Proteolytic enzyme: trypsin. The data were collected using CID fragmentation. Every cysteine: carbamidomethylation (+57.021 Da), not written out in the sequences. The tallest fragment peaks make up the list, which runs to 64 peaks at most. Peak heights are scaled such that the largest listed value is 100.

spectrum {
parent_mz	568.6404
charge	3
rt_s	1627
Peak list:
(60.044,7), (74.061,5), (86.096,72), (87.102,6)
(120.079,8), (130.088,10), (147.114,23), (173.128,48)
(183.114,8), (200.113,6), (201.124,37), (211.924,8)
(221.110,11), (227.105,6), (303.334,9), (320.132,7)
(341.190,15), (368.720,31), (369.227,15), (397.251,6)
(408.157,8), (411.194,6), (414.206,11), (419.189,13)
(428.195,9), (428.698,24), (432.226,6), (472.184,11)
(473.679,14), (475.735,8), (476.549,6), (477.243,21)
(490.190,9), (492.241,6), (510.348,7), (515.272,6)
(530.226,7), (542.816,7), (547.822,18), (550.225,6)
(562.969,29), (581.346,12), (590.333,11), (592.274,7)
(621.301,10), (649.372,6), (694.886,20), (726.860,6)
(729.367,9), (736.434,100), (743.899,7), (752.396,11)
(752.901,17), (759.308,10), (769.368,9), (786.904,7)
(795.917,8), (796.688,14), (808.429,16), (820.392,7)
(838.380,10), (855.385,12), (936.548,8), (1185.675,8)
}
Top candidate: LSDGFTFSIPELHLK
How sure: firm
Elemental formula: C80H122N18O23 | Error: +3.7 ppm | Share of listed intensity explained: 55% | Backbone bonds with an ion: 9 of 14 | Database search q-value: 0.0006 | Stretches of unproven order: G4-F7, P10-E11, H13-L14
Peak assignments: 147.11 -> y1+, 74.06 -> y1++, 397.25 -> y3+, 510.35 -> y4+, 736.43 -> y6+, 368.72 -> y6++, 936.55 -> y8+, 694.89 -> y12++, 752.40 -> y13++, 795.92 -> y14++, 201.12 -> b2+, 855.39 -> b8+, 130.09 -> y1-NH3+, 786.90 -> y14-H2O++, 183.11 -> b2-H2O+, 173.13 -> a2+, 562.97 -> prec-NH3+++, 227.11 -> int. PE, 590.33 -> int. PELHL, 60.04 -> imm(S), 86.10 -> imm(L/I), 120.08 -> imm(F), 752.90 -> y13++ iso1